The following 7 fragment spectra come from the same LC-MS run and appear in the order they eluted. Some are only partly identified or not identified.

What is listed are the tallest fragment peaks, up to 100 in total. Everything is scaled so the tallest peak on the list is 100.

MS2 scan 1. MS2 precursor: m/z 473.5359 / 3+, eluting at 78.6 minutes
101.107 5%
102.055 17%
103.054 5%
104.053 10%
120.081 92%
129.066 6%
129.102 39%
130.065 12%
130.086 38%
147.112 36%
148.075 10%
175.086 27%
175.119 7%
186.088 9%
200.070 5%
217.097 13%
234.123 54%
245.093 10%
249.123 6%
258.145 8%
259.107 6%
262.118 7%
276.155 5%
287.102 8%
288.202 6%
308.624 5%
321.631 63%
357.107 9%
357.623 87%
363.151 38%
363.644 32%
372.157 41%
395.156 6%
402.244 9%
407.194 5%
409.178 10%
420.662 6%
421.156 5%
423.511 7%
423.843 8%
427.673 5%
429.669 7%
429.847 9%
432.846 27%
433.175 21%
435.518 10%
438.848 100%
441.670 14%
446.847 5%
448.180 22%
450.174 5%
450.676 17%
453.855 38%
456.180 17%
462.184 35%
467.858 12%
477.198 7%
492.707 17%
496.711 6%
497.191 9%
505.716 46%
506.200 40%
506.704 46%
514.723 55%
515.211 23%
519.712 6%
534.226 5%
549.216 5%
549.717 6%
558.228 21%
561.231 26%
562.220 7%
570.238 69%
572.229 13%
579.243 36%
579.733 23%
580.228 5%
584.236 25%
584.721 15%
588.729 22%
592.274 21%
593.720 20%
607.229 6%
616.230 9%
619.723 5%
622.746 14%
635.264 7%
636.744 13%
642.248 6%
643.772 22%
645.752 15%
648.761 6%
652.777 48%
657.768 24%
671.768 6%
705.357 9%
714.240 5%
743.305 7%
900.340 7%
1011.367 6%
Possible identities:
1. NFEGLDLGQMEK plus a calcium ion in place of two protons (+37.947 Da), site not determined, 90%
Peak labels:
y1 +K	147.112
y2 +E	276.155
y3 +M	407.194
y5 +GQ	592.274
y6 +L	705.357
y7^2+ +D[Cation:Ca]	429.669
y9^2+ +GL	514.723
y10^2+ +E	579.243
y11^2+ +F	652.777
y11^3+	435.518
b2 +NF	262.118
b4 +EG	448.180
b6 +LD[Cation:Ca]	714.240
y1-H2O	129.102
y1-NH3	130.086
y2-H2O	258.145
y7-H2O^2+	420.662
y7-NH3^2+	421.156
y9-H2O^2+	505.716
y10-H2O^2+	570.238
y11-H2O^2+	643.772
b2-NH3	245.093
a2	234.123
precursor-NH3^3+	467.858
immonium K	101.107
immonium E	102.055
immonium M	104.053
immonium F	120.081

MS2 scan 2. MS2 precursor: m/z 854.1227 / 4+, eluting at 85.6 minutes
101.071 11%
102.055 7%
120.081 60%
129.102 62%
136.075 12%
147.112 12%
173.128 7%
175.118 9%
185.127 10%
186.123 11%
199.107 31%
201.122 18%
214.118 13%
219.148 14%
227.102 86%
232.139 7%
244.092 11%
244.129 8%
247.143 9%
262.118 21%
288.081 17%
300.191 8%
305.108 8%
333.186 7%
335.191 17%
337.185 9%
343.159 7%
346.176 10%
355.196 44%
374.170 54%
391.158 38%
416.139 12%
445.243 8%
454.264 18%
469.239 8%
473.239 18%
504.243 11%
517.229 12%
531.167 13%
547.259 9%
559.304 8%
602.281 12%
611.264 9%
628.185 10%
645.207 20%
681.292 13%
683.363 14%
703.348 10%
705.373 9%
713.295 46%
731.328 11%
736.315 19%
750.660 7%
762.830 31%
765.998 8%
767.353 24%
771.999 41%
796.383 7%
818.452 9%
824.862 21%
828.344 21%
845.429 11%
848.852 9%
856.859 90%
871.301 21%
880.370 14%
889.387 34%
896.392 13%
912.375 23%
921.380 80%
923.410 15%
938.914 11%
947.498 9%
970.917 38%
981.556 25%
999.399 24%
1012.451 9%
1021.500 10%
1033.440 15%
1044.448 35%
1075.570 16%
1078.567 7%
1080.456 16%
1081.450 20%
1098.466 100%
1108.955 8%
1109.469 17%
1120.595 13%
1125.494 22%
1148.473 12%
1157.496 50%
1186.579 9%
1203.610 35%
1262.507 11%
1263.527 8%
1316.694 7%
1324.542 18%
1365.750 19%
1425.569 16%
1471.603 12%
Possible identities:
1. DGDQDNPEKVPEFVEGMVYNDHEGVM[Oxidation]MTGR with an M+2 precursor, 55%
2. DGDQDNPEKVPEFVEGMVYNDHEGVMM[Oxidation]TGR with an M+2 precursor, 45%
These differ only in where the modification sits.
Peak labels for the first candidate:
y1 +R	175.118
y2 +G	232.139
y3 +T	333.186
y5 +M[Oxidation]M	611.264
y7 +GV	767.353
y8 +E	896.392
y9 +H	1033.440
y9^2+	517.229
y10 +D	1148.473
y11 +N	1262.507
y12 +Y	1425.569
y12^2+	713.295
y13^2+ +V	762.830
y14^2+ +M	828.344
y15^2+ +G	856.859
y16^2+ +E	921.380
y17^2+ +V	970.917
y18^2+ +F	1044.448
y20^2+ +PE	1157.496
y20^3+	771.999
y28^3+	1080.456
y29^4+ +G	824.862
b3 +DGD	288.081
b4 +Q	416.139
b5 +D	531.167
b6 +N	645.207
b8 +PE	871.301
b9 +K	999.399
b10 +V	1098.466
b13^2+ +PEF	736.315
y5-CH4SO	547.259
y7-CH4SO	703.348
y12-CH4SO^2+	681.292
y16-CH4SO^2+	889.387
y16-H2O^2+	912.375
y17-CH4SO^2+	938.914
y18-CH4SO^2+	1012.451
y20-CH4SO^2+	1125.494
b6-NH3	628.185
b10-NH3	1081.450
internal PE-CO	199.107
internal FV-CO	219.148
internal PE	227.102
internal DQ	244.092
internal FV	247.143
internal PEK-H2O	337.185
internal PEK	355.196
internal PEF	374.170
internal PEKV	454.264
internal NPEK	469.239
internal VPEF	473.239
internal PEFVE	602.281
immonium Q	101.071
immonium E	102.055
immonium F	120.081
immonium Y	136.075

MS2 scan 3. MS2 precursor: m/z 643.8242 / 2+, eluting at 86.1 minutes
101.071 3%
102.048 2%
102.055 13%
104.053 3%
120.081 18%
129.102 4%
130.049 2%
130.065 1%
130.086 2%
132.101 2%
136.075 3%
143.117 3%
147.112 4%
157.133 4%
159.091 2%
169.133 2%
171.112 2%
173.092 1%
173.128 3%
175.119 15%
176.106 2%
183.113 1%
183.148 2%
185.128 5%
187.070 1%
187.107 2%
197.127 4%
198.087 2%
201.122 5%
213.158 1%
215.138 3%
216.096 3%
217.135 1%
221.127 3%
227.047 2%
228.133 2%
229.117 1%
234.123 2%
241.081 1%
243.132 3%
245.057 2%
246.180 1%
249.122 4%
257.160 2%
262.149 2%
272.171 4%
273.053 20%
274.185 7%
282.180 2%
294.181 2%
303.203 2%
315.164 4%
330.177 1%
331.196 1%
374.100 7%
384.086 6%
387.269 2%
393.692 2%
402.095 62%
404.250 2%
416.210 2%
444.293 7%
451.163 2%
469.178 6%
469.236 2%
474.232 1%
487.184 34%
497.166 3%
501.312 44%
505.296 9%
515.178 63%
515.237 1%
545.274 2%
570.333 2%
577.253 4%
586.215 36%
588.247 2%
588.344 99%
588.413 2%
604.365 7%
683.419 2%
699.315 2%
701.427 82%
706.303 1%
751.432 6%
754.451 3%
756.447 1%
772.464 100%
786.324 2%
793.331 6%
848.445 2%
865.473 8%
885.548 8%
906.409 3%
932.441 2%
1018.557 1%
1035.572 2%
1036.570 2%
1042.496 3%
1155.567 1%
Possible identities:
1. C[Pyro-carbamidomethyl]EEIALSGGLVR, 75%
Peak labels:
y1 +R	175.119
y2 +V	274.185
y3 +L	387.269
y4 +G	444.293
y5 +G	501.312
y6 +S	588.344
y7 +L	701.427
y8 +A	772.464
y9 +I	885.548
b2 +C[Pyro-carbamidomethyl]E	273.053
b3 +E	402.095
b4 +I	515.178
b5 +A	586.215
b7 +LS	786.324
y2-NH3	257.160
y6-H2O	570.333
y7-H2O	683.419
y8-H2O	754.451
b3-H2O	384.086
b4-H2O	497.166
a2	245.057
a3	374.100
a4	487.184
internal GL-CO	143.117
internal IA-CO	157.133
internal GL	171.112
internal LS-CO	173.128
internal LS-H2O	183.113
internal IA	185.128
internal LS	201.122
internal LV	213.158
internal EI-CO	215.138
internal GGL	228.133
internal EI	243.132
internal LSGG	315.164
immonium E	102.055

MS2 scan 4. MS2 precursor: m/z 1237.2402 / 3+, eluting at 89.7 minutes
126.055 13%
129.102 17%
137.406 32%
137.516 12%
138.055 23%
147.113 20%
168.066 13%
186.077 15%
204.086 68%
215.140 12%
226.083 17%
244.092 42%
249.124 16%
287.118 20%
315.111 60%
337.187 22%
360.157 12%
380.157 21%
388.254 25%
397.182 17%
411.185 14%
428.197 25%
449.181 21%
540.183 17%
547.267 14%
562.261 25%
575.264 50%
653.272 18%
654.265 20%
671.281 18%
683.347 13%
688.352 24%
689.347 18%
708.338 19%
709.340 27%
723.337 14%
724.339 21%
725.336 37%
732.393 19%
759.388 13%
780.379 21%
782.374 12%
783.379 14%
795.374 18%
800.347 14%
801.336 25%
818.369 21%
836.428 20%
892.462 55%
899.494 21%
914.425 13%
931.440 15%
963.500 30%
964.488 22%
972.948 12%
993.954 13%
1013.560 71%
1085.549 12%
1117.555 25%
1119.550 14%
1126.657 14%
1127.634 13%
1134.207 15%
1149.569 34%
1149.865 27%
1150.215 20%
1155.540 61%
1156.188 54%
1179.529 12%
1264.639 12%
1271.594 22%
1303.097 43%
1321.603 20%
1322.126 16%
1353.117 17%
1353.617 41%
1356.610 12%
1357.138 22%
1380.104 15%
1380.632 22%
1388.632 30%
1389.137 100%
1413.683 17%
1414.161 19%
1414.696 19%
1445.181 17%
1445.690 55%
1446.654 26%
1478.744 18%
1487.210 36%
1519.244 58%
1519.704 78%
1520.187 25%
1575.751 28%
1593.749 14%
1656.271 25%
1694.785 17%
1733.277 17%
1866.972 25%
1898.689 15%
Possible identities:
1. ENPGC[Carbamidomethyl]LFIATNC[Carbamidomethyl]DAVTHLTDAQ[Deamidated]EWAGGGSM[Oxidation]VGAIK with an M+2 precursor, 45%
2. ENPGC[Carbamidomethyl]LFIATNC[Carbamidomethyl]DAVTHLTDAQEWAGGGSM[Oxidation]VGAIK with an M+3 precursor, 25%
3. ENPGC[Carbamidomethyl]LFIATN[Deamidated]C[Carbamidomethyl]DAVTHLTDAQEWAGGGSM[Oxidation]VGAIK with an M+2 precursor, 15%
The 1 Da shift has two readings: isotope or deamidation.
Peak labels for the first candidate:
y1 +K	147.113
y4 +GAI	388.254
y10	892.462
y11 +A	963.500
y12 +W	1149.569
y16	1593.749
y17 +T	1694.785
y19^2+ +HL	972.948
y25^2+	1303.097
y26^2+ +T	1353.617
y27^2+ +A	1389.137
y28^2+ +I	1445.690
y30^2+ +LF	1575.751
y33^3+ +PGC[Carbamidomethyl]	1155.540
b2 +EN	244.092
b6	671.281
b7 +F	818.369
b8 +I	931.440
y1-H2O	129.102
y11-CH4SO	899.494
y15-CH4SO	1414.696
y27-CH4SO^2+	1357.138
y27-H2O^2+	1380.104
y27-NH3^2+	1380.632
y28-CH4SO^2+	1413.683
b2-H2O	226.083
b4-H2O	380.157
b5-H2O	540.183
b6-H2O	653.272
b6-NH3	654.265
b7-H2O	800.347
b7-NH3	801.336
b8-NH3	914.425
internal PGC[Carbamidomethyl]	315.111
internal PGC[Carbamidomethyl]L	428.197
internal PGC[Carbamidomethyl]LF	575.264
internal PGC[Carbamidomethyl]LFI	688.352

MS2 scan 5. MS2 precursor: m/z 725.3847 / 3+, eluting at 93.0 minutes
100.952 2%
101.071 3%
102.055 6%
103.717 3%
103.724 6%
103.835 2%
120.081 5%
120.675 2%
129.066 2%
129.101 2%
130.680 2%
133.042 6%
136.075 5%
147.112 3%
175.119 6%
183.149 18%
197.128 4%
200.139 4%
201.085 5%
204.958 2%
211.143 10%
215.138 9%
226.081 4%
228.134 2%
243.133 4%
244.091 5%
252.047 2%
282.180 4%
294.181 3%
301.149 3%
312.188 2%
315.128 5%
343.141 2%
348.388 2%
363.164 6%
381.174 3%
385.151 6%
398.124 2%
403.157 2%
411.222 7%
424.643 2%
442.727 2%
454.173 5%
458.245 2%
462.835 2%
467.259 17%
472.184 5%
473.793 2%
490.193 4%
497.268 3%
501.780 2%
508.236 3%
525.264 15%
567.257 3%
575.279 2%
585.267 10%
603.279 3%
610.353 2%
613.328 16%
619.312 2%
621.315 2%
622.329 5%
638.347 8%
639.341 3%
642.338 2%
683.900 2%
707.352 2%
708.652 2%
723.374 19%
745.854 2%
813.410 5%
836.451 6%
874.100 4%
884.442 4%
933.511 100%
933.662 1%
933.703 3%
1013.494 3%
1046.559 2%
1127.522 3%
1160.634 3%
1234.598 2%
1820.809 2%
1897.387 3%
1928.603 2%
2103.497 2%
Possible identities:
1. EIC[Carbamidomethyl]SLPLAENIPITFNSVR with an M+1 precursor, 99%
Molecular formula: C96H157N25O30S
Bond coverage: 13 of 18
Peak labels:
y1 +R	175.119
y5	622.329
y6 +T	723.374
y7 +I	836.451
y8 +P	933.511
y8^2+	467.259
y10 +NI	1160.634
b2 +EI	243.133
b3 +C[Carbamidomethyl]	403.157
b4 +S	490.193
b5 +L	603.279
b7 +PL	813.410
b8 +A	884.442
b9 +E	1013.494
b10 +N	1127.522
y8-H2O^2+	458.245
b3-H2O	385.151
b4-H2O	472.184
b5-H2O	585.267
a1	102.055
a2	215.138
a5	575.279
internal LP-CO	183.149
internal NI-CO	200.139
internal AE	201.085
internal LP	211.143
internal EN-H2O	226.081
internal NI	228.134
internal EN	244.091
internal PLA	282.180
internal PIT-H2O	294.181
internal NSV	301.149
internal PIT	312.188
internal AEN	315.128
internal TFN	363.164
internal PLAE	411.222
internal PLAEN	525.264
internal PLAENI	638.347
immonium F	120.081
immonium C(cam)	133.042

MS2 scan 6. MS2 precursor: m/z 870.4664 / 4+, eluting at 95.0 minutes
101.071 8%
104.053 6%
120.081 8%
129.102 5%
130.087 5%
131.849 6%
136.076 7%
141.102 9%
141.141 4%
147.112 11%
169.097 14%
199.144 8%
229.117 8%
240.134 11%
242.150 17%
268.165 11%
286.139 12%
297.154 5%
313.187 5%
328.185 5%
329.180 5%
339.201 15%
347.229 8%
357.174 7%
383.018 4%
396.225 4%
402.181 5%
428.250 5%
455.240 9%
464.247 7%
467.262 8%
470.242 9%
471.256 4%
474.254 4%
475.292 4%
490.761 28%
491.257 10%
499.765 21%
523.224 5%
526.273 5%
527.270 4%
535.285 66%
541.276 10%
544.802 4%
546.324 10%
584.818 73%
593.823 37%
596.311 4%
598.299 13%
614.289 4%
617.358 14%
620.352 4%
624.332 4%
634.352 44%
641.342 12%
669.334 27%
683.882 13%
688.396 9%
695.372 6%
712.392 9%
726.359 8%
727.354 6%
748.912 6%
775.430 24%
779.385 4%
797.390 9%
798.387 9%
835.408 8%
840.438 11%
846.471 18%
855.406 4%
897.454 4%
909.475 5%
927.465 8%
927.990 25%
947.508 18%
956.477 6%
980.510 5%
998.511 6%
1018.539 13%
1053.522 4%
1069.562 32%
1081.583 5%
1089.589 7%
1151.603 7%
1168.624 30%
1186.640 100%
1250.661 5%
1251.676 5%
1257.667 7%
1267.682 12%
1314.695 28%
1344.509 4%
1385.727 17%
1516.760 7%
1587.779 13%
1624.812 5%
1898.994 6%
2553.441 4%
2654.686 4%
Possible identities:
1. LQAQSALQSAAVVVEGAPAVAMAGAPAATASAAAQSIK with an M+1 precursor, 99%
Molecular formula: C149H253N43O50S
Bond coverage: 24 of 37
Peak labels:
y1 +K	147.112
y3 +SI	347.229
y4 +Q	475.292
y5 +A	546.324
y6 +A	617.358
y7 +A	688.396
y8 +S	775.430
y9 +A	846.471
y10 +T	947.508
y10^2+	474.254
y11 +A	1018.539
y12 +A	1089.589
y13 +P	1186.640
y13^2+	593.823
y14 +A	1257.667
y15 +G	1314.695
y16 +A	1385.727
y17 +M	1516.760
y21^2+	927.990
b2 +LQ	242.150
b3 +A	313.187
b7	712.392
b10 +QSA	998.511
b11 +A	1069.562
b12 +V	1168.624
b13 +V	1267.682
y1-H2O	129.102
y1-NH3	130.087
y13-H2O^2+	584.818
b7-NH3	695.372
b9-H2O	909.475
b10-H2O	980.510
b12-NH3	1151.603
b13-NH3	1250.661
internal AP-CO	141.102
internal AP	169.097
internal VV	199.144
internal VE	229.117
internal APA	240.134
internal PAV	268.165
internal VEG	286.139
internal GAPA	297.154
internal VVE	328.185
internal LQS	329.180
internal APAV	339.201
internal VEGA	357.174
internal PAVAM	470.242
internal PAVAMA	541.276
immonium Q	101.071
immonium M	104.053

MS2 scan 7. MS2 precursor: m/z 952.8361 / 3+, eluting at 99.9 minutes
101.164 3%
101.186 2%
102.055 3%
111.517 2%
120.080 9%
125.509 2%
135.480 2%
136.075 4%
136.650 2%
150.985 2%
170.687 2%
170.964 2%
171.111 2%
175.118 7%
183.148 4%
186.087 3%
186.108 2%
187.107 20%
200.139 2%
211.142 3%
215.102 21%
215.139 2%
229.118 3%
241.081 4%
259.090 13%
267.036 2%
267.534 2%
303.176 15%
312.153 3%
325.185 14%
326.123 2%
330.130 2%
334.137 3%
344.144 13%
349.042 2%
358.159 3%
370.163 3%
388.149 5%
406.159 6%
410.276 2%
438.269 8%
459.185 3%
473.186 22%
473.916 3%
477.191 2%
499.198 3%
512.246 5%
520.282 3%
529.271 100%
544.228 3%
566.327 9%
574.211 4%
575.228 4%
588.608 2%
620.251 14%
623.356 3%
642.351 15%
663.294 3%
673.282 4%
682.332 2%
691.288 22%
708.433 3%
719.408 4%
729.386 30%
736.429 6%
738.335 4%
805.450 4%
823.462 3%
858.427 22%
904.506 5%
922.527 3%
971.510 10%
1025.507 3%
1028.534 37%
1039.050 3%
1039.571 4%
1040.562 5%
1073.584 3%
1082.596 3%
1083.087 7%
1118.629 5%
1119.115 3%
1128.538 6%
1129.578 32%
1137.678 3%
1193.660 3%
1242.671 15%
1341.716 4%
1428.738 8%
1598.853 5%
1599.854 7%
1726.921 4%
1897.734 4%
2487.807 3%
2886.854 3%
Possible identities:
1. DVEEFAPLNIQGLSVLTGLESLPEQR with an M+2 precursor, 99%
Molecular formula: C126H204N32O43
Bond coverage: 18 of 25
Peak labels:
y1 +R	175.118
y2 +Q	303.176
y4 +PE	529.271
y5 +L	642.351
y6 +S	729.386
y7 +E	858.427
y8 +L	971.510
y9 +G	1028.534
y10 +T	1129.578
y11 +L	1242.671
y12 +V	1341.716
y15 +GLS	1598.853
y16 +Q	1726.921
y20^2+	1082.596
b2 +DV	215.102
b3 +E	344.144
b4 +E	473.186
b5 +F	620.251
b6 +A	691.288
b10	1128.538
y4-NH3	512.246
y20-H2O^2+	1073.584
b6-H2O	673.282
a2	187.107
a6	663.294
internal GL	171.111
internal PL-CO	183.148
internal QG	186.087
internal PL	211.142
internal LT	215.139
internal VE	229.118
internal EE-H2O	241.081
internal EE	259.090
internal PLN	325.185
internal VEE	358.159
internal EEF-H2O	388.149
internal EEF	406.159
internal PLNI	438.269
internal PLNIQ	566.327
immonium E	102.055
immonium F	120.080
y15 iso1	1599.854

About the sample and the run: The sample is from Marchantia polymorpha. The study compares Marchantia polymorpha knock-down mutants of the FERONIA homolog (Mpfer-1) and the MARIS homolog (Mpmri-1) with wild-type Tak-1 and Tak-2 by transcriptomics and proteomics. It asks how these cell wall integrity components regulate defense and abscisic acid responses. The sample: run type: fraction series; material: thallus with rhizoids; pooled conditions: Tak-1, Tak-2, Mpfer-1, Mpmri-1; extract: strong cation exchange fractionation; fraction: SCX fraction 6. Digested with trypsin. Mass spectrometer: Q Exactive Plus. Fragmentation method: HCD.